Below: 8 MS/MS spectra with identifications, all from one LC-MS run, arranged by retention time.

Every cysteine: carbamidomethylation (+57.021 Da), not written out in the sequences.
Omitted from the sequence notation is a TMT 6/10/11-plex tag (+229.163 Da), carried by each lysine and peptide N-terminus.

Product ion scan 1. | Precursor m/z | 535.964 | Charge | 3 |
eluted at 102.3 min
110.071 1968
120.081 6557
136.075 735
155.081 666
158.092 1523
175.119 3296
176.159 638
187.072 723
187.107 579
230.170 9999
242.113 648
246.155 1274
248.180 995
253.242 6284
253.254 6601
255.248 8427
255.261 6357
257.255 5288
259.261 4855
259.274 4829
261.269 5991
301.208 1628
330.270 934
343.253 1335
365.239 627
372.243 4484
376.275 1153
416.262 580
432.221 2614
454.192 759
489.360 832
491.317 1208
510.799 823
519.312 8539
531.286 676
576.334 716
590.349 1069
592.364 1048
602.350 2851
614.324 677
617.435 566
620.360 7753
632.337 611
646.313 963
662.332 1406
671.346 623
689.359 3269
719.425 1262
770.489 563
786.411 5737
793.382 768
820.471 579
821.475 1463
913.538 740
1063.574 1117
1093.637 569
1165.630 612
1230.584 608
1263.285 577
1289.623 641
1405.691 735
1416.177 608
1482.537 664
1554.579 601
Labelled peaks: 120.08 is imm. F | 158.09 is y1-NH3 | 175.12 is y1 | 230.17 is intact tag | 242.11 is internal PGS | 301.21 is b1 | 372.24 is b2 | 416.26 is y3 | 491.32 is a3 | 519.31 is b3 | 592.36 is a4 | 602.35 is b4-H2O | 614.32 is y5-H2O | 620.36 is b4 | 632.34 is y5 | 671.35 is y6-H2O | 689.36 is y6 | 719.43 is b5 | 786.41 is y7 | 820.47 is b6
Rank 1: AAFTVTPGSEQIR
Reliability: near certain
Explained intensity: 44%

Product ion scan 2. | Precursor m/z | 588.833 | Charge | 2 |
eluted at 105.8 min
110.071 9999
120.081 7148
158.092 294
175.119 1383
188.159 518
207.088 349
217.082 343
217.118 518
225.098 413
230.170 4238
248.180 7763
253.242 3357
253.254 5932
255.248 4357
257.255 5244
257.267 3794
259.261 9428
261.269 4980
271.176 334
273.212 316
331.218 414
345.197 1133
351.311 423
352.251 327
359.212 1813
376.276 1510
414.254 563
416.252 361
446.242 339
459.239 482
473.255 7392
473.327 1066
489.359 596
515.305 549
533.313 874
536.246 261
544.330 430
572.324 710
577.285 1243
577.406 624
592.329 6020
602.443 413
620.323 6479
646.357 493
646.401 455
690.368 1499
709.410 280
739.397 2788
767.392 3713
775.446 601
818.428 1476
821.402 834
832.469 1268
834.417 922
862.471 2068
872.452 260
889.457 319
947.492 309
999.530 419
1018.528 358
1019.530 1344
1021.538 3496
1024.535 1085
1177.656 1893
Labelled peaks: 158.09 is y1-NH3 | 175.12 is y1 | 230.17 is intact tag | 271.18 is y2-NH3 | 345.20 is b1 | 446.24 is b2 | 577.29 is b3 | 690.37 is b4 | 818.43 is b5 | 832.47 is y7 | 889.46 is b6
Rank 1: DTMLQALR
Reliability: very likely
Explained intensity: 10%

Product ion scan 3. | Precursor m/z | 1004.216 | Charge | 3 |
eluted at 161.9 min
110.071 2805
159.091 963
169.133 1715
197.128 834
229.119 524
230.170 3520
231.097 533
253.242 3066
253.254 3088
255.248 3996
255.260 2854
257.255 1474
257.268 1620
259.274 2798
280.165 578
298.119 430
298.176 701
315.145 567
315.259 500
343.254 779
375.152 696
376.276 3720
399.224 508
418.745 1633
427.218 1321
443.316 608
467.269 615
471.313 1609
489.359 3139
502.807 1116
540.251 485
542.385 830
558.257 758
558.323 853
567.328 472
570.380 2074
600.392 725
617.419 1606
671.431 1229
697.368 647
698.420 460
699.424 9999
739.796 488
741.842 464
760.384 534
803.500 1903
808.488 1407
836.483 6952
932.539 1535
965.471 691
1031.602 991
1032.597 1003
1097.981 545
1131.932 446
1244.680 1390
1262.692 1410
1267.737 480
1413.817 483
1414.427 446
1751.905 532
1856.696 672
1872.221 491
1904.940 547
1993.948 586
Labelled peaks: 110.07 is imm. H | 159.09 is imm. W | 169.13 is internal PV-CO | 197.13 is internal PV | 229.12 is internal VE | 230.17 is intact tag | 231.10 is internal TE | 280.17 is internal PVT-H2O | 298.18 is internal PVT | 315.15 is internal WQ | 315.26 is a1 | 343.25 is b1 | 375.15 is internal TGTD | 376.28 is y1 | 418.75 is b5^2+ | 427.22 is internal PVTE | 443.32 is a2 | 467.27 is b6^2+ | 471.31 is b2 | 489.36 is y2 | 542.39 is a3 | 558.26 is internal PVTEM | 558.32 is b8-H2O^2+ | 567.33 is b8^2+ | 570.38 is b3 | 600.39 is y3-NH3 | 617.42 is y3 | 671.43 is a4 | 697.37 is b10^2+ | 699.42 is b4 | 803.50 is y4 | 808.49 is a5 | 836.48 is b5 | 932.54 is y5 | 1031.60 is y6 | 1032.60 is b7 | 1244.68 is b9-H2O | 1262.69 is b9 | 1751.91 is b14
Rank 1: LQVEHPVTEMVTGTDLVEWQIK
Reliability: near certain
Explained intensity: 69%

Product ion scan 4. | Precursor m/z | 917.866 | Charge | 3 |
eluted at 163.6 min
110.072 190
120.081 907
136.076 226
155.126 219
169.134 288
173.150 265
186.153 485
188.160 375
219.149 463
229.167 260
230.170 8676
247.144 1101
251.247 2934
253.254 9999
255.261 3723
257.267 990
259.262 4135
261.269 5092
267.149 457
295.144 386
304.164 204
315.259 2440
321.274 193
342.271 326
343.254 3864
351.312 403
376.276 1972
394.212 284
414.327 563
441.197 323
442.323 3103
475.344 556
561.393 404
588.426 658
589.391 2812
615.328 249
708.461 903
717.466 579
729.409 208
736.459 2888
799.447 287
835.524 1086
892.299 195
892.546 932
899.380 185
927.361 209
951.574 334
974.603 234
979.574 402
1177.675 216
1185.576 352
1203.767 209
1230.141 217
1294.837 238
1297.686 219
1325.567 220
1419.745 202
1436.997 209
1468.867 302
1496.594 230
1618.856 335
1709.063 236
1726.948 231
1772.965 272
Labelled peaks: 120.08 is imm. F | 230.17 is intact tag | 304.16 is internal FVG | 315.26 is a1 | 343.25 is b1 | 376.28 is y1 | 394.21 is internal VFF | 414.33 is a2 | 441.20 is internal PVED | 442.32 is b2 | 475.34 is y2 | 561.39 is a3 | 588.43 is y3 | 589.39 is b3 | 708.46 is a4 | 717.47 is y4 | 736.46 is b4 | 835.52 is b5 | 892.55 is b6 | 979.57 is b7 | 1203.77 is y6 | 1419.75 is b11
Rank 1: IVFFVGSPVEDEEKELVK
Reliability: near certain
Explained intensity: 47%

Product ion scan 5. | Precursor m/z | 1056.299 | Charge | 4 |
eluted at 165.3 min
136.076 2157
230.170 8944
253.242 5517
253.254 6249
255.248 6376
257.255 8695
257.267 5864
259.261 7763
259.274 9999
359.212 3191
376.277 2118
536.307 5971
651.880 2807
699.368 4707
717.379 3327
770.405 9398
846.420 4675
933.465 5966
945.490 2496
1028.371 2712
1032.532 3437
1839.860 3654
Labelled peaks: 136.08 is imm. Y | 230.17 is intact tag | 359.21 is b1 | 376.28 is y1 | 536.31 is y2 | 651.88 is b7^2+ | 699.37 is y3 | 717.38 is b4 | 770.41 is y4 | 846.42 is b5 | 933.47 is y5 | 945.49 is b6 | 1032.53 is y6
Rank 1: EMLNEVKPLISSEDNEEAM[Oxidation]LGVSSLVYAYCK
Reliability: very likely
Explained intensity: 51%

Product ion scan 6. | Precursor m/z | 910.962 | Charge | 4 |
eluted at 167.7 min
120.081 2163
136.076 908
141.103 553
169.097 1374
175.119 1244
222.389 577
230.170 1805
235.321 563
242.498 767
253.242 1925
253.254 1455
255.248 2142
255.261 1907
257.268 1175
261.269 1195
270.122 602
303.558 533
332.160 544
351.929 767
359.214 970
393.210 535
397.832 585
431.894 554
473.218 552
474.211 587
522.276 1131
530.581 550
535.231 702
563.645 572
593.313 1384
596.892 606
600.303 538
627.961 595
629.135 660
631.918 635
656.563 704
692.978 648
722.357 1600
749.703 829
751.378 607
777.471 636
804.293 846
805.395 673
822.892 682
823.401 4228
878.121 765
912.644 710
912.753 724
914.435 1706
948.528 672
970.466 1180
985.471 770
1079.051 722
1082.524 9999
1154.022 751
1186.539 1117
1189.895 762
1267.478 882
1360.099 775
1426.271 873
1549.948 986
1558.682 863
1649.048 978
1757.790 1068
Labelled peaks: 120.08 is imm. F | 136.08 is imm. Y | 141.10 is internal PA-CO | 169.10 is internal PA | 175.12 is y1 | 230.17 is intact tag | 332.16 is internal PAY | 359.21 is b1 | 522.28 is b2 | 593.31 is b3 | 722.36 is b4 | 751.38 is y6 | 805.40 is b5-H2O | 823.40 is b5 | 914.44 is y7 | 970.47 is b6 | 985.47 is y8 | 1082.52 is y9 | 1186.54 is b8
Rank 1: EYAETFTDQSIKDCVITVPAYFTQAER
Reliability: very likely
Explained intensity: 48%

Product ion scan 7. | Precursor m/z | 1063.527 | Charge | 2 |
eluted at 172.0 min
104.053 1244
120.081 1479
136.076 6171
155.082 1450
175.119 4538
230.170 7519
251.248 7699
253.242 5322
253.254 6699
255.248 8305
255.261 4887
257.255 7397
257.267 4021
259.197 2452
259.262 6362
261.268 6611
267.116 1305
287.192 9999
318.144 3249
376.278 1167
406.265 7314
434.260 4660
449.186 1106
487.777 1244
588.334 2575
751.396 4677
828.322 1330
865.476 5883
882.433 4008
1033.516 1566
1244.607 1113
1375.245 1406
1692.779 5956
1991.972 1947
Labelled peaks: 104.05 is imm. M | 120.08 is imm. F | 136.08 is imm. Y | 155.08 is internal PG | 175.12 is y1 | 230.17 is intact tag | 259.20 is a1 | 287.19 is b1 | 318.14 is internal PGY | 406.27 is a2 | 434.26 is b2 | 449.19 is internal PGYM | 588.33 is b4 | 751.40 is b5 | 865.48 is y7 | 882.43 is b6 | 1244.61 is y10 | 1692.78 is y14
Rank 1: GFPGYMYTDLATIYER
Reliability: very likely
Explained intensity: 53%

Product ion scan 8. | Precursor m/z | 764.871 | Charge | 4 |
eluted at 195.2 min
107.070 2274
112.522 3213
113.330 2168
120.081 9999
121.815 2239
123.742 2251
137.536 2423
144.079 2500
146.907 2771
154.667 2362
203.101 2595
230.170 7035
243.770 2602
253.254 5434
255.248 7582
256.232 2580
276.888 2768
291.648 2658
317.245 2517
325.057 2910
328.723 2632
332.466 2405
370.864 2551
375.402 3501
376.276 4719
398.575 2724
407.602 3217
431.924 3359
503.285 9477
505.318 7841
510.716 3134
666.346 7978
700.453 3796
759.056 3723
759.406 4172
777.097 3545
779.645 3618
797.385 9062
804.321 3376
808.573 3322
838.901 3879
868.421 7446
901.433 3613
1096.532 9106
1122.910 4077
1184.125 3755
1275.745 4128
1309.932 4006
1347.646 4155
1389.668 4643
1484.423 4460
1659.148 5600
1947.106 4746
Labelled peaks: 120.08 is imm. F | 230.17 is intact tag | 376.28 is y1 | 503.29 is b2 | 505.32 is y2 | 666.35 is b3 | 797.39 is b4 | 868.42 is b5 | 1096.53 is b7
Rank 1: LCYMALDFEQEMSTAASSSSLEK
Reliability: very likely
Explained intensity: 33%

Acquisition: Species: Mytilus galloprovincialis. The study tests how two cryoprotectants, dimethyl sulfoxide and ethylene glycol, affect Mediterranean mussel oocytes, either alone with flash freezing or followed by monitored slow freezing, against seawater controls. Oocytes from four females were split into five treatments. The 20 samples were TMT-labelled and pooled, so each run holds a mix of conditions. Experimental condition: material: oocytes; multiplexed conditions: seawater control, DMSO 1.5 M, ethylene glycol 1.5 M, each cryoprotectant with flash freezing or monitored slow freezing; fraction: 5. The sample was digested using trypsin. For these measurements the instrument was LTQ Orbitrap Elite.